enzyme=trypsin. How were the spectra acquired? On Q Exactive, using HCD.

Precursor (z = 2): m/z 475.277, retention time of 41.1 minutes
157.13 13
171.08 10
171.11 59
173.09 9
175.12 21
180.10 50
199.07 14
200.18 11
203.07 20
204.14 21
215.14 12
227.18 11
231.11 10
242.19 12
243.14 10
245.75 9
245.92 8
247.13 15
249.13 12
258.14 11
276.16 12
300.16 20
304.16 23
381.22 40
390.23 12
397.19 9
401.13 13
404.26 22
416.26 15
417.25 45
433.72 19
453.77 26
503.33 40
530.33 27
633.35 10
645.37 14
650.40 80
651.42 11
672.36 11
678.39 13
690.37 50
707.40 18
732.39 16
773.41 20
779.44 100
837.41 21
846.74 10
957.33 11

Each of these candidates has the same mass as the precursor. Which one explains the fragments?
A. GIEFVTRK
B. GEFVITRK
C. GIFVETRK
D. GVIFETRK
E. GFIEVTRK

A, which is GIEFVTRK.

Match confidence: probable
Explained peaks: 171.11 = b2+, 300.16 = b3+, 381.22 = y6-H2O++, 390.23 = y6++, 404.26 = y3+, 503.33 = y4+, 650.40 = y5+, 779.44 = y6+